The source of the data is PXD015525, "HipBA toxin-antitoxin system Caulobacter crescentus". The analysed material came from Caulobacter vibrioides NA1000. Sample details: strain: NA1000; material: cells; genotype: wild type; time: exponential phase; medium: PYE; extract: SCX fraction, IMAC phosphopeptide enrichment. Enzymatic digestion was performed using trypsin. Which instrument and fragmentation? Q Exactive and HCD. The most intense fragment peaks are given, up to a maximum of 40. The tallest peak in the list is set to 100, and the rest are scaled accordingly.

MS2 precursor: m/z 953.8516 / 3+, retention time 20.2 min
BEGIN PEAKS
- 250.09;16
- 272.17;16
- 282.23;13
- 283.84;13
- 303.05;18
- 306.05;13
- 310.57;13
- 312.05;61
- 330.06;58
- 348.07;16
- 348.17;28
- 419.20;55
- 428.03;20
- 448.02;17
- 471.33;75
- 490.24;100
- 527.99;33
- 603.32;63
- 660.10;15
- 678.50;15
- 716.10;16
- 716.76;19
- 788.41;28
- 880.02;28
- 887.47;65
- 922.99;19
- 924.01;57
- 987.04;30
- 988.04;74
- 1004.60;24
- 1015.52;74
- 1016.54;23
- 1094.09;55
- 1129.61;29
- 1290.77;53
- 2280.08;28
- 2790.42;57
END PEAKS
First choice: [Gln->pyro-Glu]-QVHAALANVGAPDAEAAPTPKEPAVPVKK (prob. 90%)
Modifications: cyclisation to pyroglutamate on the N-terminus; Chemical formula: C128H207N35O39; Calculated mass: 2858.5290 Da; Error: +1.4 ppm; Explained intensity: 44%; Organism: Caulobacter vibrioides; Observed mass: 2858.533 Da; Stretches of unproven order: Q1-H3, A7-N8, G10-A11, P12-A17, P18-V25, P26-K29
Labelled peaks:
ion	m/z
b3	348.17
b4	419.20
y4	471.33
b5	490.24
b6	603.32
b8	788.41
b9	887.47
y18 2+	922.99
y20 2+	987.04
b11	1015.52
y12	1290.77